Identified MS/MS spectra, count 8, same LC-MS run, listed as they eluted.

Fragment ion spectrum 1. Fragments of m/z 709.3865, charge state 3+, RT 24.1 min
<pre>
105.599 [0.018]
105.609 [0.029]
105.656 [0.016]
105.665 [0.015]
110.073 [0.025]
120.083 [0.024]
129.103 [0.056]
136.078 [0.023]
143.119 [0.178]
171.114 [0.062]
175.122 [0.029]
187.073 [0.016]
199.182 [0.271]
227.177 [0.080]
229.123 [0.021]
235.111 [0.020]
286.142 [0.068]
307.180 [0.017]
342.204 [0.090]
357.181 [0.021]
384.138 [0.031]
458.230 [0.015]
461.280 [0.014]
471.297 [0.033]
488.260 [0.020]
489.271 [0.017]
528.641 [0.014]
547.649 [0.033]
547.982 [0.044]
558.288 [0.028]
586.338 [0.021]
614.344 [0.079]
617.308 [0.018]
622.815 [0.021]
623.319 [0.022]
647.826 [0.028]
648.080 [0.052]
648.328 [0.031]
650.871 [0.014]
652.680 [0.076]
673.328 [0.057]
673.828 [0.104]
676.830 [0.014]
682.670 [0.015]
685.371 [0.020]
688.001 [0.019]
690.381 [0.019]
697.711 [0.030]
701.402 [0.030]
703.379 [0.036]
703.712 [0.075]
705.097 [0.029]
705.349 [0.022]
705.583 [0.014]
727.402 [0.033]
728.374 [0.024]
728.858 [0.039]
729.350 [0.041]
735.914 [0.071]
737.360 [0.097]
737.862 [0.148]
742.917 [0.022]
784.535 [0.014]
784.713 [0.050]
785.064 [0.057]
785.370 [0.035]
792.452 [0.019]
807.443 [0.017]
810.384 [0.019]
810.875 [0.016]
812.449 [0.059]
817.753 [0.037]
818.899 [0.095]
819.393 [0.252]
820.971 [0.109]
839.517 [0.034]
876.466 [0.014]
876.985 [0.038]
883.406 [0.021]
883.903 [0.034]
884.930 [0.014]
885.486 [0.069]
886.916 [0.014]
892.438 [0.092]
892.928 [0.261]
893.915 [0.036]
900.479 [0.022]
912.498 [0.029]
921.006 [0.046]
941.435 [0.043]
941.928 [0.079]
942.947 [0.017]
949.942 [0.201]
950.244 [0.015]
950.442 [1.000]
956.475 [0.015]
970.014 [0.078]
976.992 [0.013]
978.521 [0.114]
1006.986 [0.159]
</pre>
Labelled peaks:
ion	m/z
y1	175.122
y8++	471.297
y10++	586.338
y11++	650.871
y13++	735.914
y14++	792.452
y15++	820.971
y16++	885.486
y17++	921.006
y17+++	614.344
y18++	978.521
y18+++	652.680
y19+++	690.381
b2	171.114
b3	286.142
b4	357.181
y13-NH3++	727.402
y15-NH3++	812.449
y16-NH3++	876.985
y17-NH3++	912.498
y18-NH3++	970.014
a2	143.119
precursor-H2O+++	703.379
precursor-NH3+++	703.712
Possible identities:
#1 GIDAEGLGLETERGALRVNR (0.90)
Cleavages seen: 11 of 19
Probably co-isolated: IIDFYQTEAAAREEGRGAQ/3 at m/z 709.02, with b2 227.177, b3 342.204, y5 488.260, b4 489.271, y6 617.308

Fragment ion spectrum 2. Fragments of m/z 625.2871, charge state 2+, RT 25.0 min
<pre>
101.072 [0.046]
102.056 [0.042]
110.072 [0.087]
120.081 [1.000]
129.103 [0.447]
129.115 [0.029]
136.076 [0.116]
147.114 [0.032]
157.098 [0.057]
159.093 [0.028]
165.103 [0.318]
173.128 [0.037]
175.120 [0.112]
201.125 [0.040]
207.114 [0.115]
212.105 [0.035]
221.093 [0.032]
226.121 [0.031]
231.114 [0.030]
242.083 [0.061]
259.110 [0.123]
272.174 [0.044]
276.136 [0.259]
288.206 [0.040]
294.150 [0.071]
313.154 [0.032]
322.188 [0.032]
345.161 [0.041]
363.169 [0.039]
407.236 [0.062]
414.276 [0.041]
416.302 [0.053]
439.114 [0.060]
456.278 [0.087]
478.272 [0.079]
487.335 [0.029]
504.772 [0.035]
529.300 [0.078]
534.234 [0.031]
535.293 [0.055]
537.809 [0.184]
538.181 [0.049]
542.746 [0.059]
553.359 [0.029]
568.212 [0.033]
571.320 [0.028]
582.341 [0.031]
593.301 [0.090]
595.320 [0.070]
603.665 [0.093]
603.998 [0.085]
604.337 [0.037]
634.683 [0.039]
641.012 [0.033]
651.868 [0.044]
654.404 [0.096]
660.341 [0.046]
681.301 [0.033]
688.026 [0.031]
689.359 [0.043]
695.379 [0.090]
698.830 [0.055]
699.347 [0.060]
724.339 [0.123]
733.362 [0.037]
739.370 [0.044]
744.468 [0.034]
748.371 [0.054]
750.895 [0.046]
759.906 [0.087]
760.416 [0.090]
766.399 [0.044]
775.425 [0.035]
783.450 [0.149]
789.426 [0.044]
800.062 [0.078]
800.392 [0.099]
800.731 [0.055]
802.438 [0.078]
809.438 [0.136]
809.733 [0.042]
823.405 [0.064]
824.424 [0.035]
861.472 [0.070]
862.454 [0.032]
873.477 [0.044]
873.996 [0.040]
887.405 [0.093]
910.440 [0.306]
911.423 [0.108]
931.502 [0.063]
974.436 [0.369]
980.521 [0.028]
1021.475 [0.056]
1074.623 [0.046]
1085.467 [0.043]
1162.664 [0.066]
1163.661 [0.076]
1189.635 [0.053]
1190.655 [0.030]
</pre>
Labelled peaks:
ion	m/z
y1	147.114
y2	294.150
y3	407.236
y4	478.272
y5	593.301
y6	724.339
y7	887.405
y8	974.436
b2	276.136
b3	363.169
y1-H2O	129.103
y4-CH4SO	414.276
y5-CH4SO	529.300
y6-CH4SO	660.341
y7-CH4SO	823.405
y8-CH4SO	910.440
y9-NH3	1085.467
y9-H2O++	542.746
b2-NH3	259.110
b3-H2O	345.161
Imm-Q	101.072
Imm-F	120.081
Imm-Y	136.076
Possible identities:
#1 FQSYMDALM[Oxidation]K (0.99)
Cleavages seen: 8 of 9

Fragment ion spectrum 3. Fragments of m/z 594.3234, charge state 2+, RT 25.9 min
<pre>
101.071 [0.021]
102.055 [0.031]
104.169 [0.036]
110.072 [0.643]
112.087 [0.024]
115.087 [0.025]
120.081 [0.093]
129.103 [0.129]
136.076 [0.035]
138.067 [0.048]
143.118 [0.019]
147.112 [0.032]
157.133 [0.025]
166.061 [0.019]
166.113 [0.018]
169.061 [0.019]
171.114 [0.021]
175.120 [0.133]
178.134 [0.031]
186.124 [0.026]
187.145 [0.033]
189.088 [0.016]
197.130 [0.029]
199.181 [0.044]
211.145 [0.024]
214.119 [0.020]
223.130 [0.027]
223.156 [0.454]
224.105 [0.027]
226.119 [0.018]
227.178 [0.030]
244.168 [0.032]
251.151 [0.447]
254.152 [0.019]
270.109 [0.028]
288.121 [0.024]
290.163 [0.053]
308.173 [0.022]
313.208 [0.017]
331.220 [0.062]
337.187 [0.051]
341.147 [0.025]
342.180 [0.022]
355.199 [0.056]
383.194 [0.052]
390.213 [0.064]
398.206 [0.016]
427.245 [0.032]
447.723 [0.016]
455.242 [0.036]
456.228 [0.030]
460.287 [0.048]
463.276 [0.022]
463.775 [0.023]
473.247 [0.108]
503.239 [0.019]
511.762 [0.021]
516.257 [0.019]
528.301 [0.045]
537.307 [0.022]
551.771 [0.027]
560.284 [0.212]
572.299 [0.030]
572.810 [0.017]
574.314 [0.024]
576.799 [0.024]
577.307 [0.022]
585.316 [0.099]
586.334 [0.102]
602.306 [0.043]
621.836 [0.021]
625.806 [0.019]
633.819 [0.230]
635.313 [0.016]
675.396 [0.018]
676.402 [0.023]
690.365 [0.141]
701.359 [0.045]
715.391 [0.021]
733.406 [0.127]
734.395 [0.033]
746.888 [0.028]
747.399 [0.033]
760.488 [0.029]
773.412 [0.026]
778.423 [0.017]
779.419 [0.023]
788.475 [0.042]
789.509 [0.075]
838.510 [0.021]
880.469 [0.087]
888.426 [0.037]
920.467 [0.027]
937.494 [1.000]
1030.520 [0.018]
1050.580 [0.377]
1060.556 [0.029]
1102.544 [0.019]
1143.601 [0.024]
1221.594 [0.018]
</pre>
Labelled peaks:
ion	m/z
y1	175.120
y5	473.247
y6	586.334
y7	733.406
y8	880.469
y9	937.494
y10	1050.580
b2	251.151
b3	308.173
b4	455.242
b5	602.306
b6	715.391
y3-NH3	342.180
y5-NH3	456.228
y9-NH3	920.467
b3-H2O	290.163
a2	223.156
a4	427.245
a5	574.314
precursor-H2O++	585.316
int(LG-CO)	143.118
int(LG)	171.114
Imm-H	110.072
Imm-R-NH3	112.087
Imm-F	120.081
Possible identities:
#1 HLGFFLGGPSR (0.99)
Cleavages seen: 7 of 10

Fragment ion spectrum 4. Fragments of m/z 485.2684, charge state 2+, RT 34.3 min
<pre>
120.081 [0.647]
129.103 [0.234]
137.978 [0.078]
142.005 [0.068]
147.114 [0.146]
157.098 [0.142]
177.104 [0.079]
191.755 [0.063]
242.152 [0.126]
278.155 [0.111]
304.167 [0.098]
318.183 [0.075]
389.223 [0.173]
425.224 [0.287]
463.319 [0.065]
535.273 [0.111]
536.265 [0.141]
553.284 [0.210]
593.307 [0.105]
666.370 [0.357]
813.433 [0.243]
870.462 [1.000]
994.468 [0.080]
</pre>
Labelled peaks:
ion	m/z
y1	147.114
y2	278.155
y3	425.224
y4	553.284
y5	666.370
y6	813.433
y7	870.462
b2	157.098
b3	304.167
y4-H2O	535.273
a2	129.103
int(LQ)	242.152
int(GFL)	318.183
int(FLQ)	389.223
Imm-F	120.081
Possible identities:
#1 VGFLQFMK (0.99)
Cleavages seen: 7 of 7

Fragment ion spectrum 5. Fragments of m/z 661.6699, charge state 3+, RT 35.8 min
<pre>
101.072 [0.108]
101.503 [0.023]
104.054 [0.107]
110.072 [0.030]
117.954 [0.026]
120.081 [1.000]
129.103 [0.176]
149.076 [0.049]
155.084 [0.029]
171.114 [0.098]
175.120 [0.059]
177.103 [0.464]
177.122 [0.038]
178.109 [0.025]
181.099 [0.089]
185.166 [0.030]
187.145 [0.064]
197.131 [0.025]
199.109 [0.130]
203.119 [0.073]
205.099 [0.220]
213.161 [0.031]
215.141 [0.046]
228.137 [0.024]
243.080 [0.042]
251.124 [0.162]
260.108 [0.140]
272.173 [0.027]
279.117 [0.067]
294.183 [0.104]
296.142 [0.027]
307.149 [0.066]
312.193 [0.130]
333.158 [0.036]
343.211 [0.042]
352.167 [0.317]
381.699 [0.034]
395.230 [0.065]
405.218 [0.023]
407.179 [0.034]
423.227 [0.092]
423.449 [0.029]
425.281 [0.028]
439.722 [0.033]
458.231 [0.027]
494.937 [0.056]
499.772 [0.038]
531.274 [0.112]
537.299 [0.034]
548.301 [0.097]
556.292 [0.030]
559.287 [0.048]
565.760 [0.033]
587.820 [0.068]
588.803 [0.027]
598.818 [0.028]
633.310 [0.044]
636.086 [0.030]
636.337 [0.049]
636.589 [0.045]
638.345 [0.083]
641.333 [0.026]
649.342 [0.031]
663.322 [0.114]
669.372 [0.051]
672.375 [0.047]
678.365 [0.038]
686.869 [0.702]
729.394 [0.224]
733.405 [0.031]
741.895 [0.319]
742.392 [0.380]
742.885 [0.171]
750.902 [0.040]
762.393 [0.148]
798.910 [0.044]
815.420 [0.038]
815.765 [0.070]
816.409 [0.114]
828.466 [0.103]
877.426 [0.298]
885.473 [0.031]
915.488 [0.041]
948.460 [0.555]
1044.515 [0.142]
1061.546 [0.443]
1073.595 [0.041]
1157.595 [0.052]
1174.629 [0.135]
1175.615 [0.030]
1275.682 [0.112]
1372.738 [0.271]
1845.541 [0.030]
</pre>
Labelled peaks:
ion	m/z
y1	175.120
y4	548.301
y5	663.322
y6	762.393
y6++	381.699
y7	877.426
y8	948.460
y9	1061.546
y9++	531.274
y10	1174.629
y10++	587.820
y11	1275.682
y11++	638.345
y12	1372.738
y12++	686.869
y13++	750.902
y14++	816.409
b2	205.099
b3	352.167
y9-NH3	1044.515
y10-NH3	1157.595
y12-NH3++	678.365
y13-H2O++	741.895
y13-NH3++	742.392
a2	177.103
int(PT-CO)	171.114
int(PT-H2O)	181.099
int(TI-CO)	187.145
int(TI-H2O)	197.131
int(PT)	199.109
int(TI)	215.141
int(FM-CO)	251.124
int(MQ)	260.108
int(FM)	279.117
int(PTI-H2O)	294.183
int(PTI)	312.193
int(FMQ)	407.179
int(PTIL)	425.281
Imm-Q	101.072
Imm-M	104.054
Imm-F	120.081
Possible identities:
#1 GFFMQPTILADVDNKMR (0.99)
Cleavages seen: 13 of 16

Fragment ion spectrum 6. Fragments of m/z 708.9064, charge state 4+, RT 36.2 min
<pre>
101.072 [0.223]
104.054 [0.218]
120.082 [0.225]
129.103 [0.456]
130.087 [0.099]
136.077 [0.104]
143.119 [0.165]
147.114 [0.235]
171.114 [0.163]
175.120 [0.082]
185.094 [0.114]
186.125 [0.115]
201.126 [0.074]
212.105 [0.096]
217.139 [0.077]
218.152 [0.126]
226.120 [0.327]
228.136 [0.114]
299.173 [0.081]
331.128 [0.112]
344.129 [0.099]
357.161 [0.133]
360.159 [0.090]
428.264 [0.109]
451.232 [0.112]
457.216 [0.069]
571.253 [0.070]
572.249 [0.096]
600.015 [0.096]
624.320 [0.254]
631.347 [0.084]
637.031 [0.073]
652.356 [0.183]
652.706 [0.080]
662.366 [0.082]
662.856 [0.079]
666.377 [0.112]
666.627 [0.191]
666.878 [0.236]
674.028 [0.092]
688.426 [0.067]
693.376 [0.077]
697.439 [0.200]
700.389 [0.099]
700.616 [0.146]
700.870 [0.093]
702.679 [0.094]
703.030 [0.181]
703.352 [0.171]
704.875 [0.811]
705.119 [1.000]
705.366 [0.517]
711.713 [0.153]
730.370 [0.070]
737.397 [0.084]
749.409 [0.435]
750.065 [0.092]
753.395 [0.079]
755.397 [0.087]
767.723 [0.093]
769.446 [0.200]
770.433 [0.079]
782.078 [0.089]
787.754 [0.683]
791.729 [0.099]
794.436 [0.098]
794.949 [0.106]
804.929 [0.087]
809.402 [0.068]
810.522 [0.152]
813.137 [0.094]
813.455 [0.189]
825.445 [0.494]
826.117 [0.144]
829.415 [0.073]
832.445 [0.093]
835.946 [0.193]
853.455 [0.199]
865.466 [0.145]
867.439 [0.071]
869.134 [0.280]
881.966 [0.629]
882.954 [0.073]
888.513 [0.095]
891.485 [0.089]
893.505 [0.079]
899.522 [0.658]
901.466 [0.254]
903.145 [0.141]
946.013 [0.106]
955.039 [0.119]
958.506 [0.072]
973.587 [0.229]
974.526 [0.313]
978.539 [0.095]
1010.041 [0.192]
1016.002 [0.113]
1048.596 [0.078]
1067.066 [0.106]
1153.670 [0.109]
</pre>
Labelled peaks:
ion	m/z
y1	147.114
y5	688.426
y7	888.513
y15++	899.522
y15+++	600.015
y18++	1048.596
y20++	1153.670
y20+++	769.446
y21+++	813.137
y23++++	666.377
b2	171.114
b6	624.320
b7	737.397
b8	794.436
y1-H2O	129.103
y1-NH3	130.087
y16-NH3++	955.039
a2	143.119
Imm-Q	101.072
Imm-M	104.054
y23++++ isotope	666.627
y23++++ 2nd isotope	666.878
Possible identities:
#1 VAPQMPLGLQPLSKDQIQTVKNWIK (0.90)
Cleavages seen: 10 of 24

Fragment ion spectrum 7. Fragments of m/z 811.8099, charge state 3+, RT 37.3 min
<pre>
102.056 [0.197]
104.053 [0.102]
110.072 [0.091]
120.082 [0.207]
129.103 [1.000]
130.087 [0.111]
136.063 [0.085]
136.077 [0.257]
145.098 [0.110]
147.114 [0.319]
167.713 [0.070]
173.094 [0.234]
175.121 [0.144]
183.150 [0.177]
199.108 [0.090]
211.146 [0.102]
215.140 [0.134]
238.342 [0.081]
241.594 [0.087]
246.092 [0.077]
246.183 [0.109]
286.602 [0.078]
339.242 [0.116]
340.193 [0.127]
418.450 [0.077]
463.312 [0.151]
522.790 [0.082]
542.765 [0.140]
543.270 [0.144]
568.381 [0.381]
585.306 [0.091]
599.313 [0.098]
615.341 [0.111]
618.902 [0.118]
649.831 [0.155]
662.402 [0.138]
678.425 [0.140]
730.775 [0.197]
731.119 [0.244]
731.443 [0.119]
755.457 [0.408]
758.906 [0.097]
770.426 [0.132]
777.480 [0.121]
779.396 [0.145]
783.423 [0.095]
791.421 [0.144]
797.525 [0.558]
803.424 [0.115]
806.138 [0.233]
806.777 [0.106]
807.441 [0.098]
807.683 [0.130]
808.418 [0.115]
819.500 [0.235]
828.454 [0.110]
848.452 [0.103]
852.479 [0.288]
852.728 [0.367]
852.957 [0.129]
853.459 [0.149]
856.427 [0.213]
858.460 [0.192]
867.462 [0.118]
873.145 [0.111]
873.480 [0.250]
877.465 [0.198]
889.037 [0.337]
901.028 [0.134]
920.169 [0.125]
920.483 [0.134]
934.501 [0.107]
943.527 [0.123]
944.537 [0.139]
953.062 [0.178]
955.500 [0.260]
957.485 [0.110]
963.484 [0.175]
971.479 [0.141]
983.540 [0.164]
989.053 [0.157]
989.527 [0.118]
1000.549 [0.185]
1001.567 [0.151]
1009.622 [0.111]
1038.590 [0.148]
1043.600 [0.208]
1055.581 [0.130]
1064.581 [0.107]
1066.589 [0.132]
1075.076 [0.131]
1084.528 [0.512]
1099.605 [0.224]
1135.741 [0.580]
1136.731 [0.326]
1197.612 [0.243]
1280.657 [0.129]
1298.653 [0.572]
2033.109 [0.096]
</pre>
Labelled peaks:
ion	m/z
y1	147.114
y2	246.183
y7	797.525
y8++	463.312
y10	1135.741
y10++	568.381
y11++	618.902
y19+++	730.775
b8	856.427
b9	955.500
b10	1084.528
b10++	542.765
b11	1197.612
b11++	599.313
b12	1298.653
b12++	649.831
b16++	867.462
y1-H2O	129.103
y1-NH3	130.087
y13-NH3++	731.443
b12-H2O	1280.657
b16-H2O++	858.460
precursor-NH3+++	806.138
int(PLK)	339.242
int(PLKPLE)	678.425
Imm-E	102.056
b10++ isotope	543.270
Possible identities:
#1 AGDLRVEDVELTPLKPLEVLVK (0.90)
Cleavages seen: 11 of 21

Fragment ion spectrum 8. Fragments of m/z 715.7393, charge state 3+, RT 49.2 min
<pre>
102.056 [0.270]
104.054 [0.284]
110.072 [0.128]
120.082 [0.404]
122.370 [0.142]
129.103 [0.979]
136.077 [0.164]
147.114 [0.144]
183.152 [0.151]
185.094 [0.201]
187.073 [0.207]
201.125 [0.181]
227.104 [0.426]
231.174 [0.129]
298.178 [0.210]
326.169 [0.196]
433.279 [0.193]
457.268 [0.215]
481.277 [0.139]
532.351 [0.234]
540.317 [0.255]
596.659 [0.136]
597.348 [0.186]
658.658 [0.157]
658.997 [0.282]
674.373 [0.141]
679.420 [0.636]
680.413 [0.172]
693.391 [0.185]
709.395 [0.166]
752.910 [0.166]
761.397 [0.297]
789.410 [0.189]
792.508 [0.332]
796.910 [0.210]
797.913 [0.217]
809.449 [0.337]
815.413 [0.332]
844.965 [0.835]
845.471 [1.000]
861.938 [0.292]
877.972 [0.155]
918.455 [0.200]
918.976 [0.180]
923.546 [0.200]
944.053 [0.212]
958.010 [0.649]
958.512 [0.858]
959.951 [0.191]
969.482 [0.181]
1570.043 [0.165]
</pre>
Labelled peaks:
ion	m/z
y2	231.174
y4	457.268
b11++	709.395
b12++	752.910
b13++	809.449
b14++	844.965
b16++	958.010
a1	102.056
Imm-M	104.054
Imm-F	120.082
b14++ isotope	845.471
b16++ isotope	958.512
Possible identities:
#1 ELRDRDFMKIISLAPEVI (0.90)
Cleavages seen: 5 of 17
Probably co-isolated: KVDEAYNFVRDLAAEGGTMLFVGTKK/4 at m/z 715.64, with y1 147.114, y4 433.279, y5 532.351, y6 679.420, y7 792.508, y8 923.546

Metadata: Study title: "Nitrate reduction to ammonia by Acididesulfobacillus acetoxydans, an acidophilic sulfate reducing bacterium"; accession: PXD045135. Source organism: Acididesulfobacillus acetoxydans. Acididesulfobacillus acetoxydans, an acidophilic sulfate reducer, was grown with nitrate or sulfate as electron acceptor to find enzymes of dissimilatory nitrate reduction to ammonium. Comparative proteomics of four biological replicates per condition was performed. Cells sonicated, proteins reduced, alkylated, captured by protein aggregation capture, trypsin digested, C8 cleanup; nanoLC EASY-nLC1000 C18 50 min gradient, Orbitrap Exploris 480 DDA, MaxQuant LFQ. Experimental condition: strain: DSM 29876; material: cells; medium: anoxic basal medium with glycerol and yeast extract; time: mid-exponential phase; treatment: sulfate as electron acceptor (20 mM sulfate). Proteolysis was carried out with trypsin. Instrument: Orbitrap Exploris 480; fragmentation: HCD.